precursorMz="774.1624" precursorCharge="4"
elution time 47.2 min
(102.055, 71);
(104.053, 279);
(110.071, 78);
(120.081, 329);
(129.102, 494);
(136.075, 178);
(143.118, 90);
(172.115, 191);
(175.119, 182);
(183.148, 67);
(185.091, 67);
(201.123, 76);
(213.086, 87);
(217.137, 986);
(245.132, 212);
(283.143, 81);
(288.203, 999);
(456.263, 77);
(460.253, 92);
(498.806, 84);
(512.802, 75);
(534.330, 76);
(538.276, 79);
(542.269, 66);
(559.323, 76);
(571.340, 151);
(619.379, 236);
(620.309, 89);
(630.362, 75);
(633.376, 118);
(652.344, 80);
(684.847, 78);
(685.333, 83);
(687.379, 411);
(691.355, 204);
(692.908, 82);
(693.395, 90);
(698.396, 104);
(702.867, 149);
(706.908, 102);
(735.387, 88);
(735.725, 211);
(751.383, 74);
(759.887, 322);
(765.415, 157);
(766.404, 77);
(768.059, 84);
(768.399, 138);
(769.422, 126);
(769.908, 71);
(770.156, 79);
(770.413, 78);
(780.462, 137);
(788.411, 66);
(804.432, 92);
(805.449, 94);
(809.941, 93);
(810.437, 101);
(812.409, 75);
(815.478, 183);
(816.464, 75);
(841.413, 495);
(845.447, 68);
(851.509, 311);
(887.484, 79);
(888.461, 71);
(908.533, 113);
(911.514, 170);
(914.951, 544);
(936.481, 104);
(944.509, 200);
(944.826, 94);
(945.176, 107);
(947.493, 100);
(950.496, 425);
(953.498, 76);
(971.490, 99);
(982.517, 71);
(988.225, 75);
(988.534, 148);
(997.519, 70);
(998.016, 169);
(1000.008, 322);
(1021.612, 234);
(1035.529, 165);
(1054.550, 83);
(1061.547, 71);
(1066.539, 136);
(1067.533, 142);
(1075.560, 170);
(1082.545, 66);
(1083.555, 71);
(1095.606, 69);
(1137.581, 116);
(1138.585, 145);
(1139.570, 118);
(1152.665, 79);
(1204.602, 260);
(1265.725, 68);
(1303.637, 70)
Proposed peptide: MIGLRPKDIAGLFYNTVEMEKGAVGDIR (prob. 99%)
Chemical formula: C137H225N37O40S2 | Calculated monoisotopic mass: 3092.6151 Da | Intensity explained: 58% | Bonds covered: 21 of 27 | Protein: RNA helicase (Amuc_0452, B2UNH8) | Precursor neutral mass: 3092.620 Da
Ions assigned: y(1) +R 175.119, y(2) +I 288.203, y(4) +GD 460.253, y(5) +V 559.323, y(6) +A 630.362, y(7) +G 687.379, y(8) +K 815.478, y(9) +E 944.509, y(10) +M 1075.560, y(10)++ 538.276, y(11) +E 1204.602, y(12)++ +V 652.344, y(13)++ +T 702.867, y(14)++ +N 759.887, y(15)++ +Y 841.413, y(16)++ +F 914.951, y(17)++ +L 971.490, y(18)++ +G 1000.008, y(19)++ +A 1035.529, y(26)+++ 950.496, b(2) +MI 245.132, b(5) +GLR 571.340, b(8) +PKD 911.514, b(8)++ 456.263, b(9)++ +I 512.802, b(11) +AG 1152.665, b(12) +L 1265.725, b(12)++ 633.376, b(13)++ +F 706.908, b(15)++ +YN 845.447, y(14)-NH3++ 751.383, y(20)-NH3++ 1083.555, b(13)-NH3++ 698.396, b(16)-NH3++ 887.484, b(19)-H2O++ 1066.539, a(2) 217.137, precursor-NH3++++ 769.908, internal TV 201.123, imm. E 102.055, imm. M 104.053, imm. F 120.081, imm. Y 136.075, precursor-NH3++++ 13C 770.156, precursor-NH3++++ 13C2 770.413

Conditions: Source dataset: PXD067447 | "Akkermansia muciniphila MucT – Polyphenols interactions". Sample species: Akkermansia muciniphila ATCC BAA-835. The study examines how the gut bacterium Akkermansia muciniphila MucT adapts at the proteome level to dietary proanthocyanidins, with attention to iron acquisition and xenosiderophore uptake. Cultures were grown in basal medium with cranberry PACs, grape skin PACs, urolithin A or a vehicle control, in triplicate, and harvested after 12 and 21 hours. Conditions of this sample: strain: MucT (ATCC BAA-835); material: cells; medium: basal medium; treatment: vehicle control; time: 21 h. Digestion enzyme: trypsin. Instrument: Orbitrap Exploris 480 (fragmentation by HCD).